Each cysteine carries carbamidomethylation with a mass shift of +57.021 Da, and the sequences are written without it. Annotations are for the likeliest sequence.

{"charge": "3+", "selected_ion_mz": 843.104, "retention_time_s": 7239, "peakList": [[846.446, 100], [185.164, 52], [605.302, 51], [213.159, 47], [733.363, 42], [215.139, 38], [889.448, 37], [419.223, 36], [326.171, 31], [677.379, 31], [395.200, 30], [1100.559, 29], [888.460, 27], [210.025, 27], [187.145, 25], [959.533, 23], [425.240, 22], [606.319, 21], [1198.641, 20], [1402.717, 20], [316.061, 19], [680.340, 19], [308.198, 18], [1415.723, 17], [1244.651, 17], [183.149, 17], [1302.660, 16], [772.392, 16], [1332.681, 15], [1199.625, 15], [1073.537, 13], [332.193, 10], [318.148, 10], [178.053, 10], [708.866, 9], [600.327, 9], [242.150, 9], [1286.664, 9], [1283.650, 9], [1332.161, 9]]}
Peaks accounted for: y3 332.193 | y4 419.223 | y5 605.302 | y6 733.363 | y7 846.446 | y8 959.533 | y11 1244.651 | y13 1402.717 | b2 213.159 | b13 1283.650 | a2 185.164 | internal LQ 242.150 | internal PLD 326.171 | internal PLDV 425.240
Sequence: IVAPLDVMGQTGTGNNILQWSNAK (confidence 90%)
Formula: C110H179N31O35S
Backbone bonds with an ion: 9 of 23
Source protein: Ferric enterobactin receptor PirA (pirA, Q9I527)
Protein positions: 567-590
Species: Pseudomonas aeruginosa

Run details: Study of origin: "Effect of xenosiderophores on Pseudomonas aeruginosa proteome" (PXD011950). Organism of origin: Pseudomonas aeruginosa PAO1. Conditions of this sample: strain: PAO1; material: cell lysate; medium: iron-starvation medium. enzyme=trypsin. Which instrument? Q Exactive.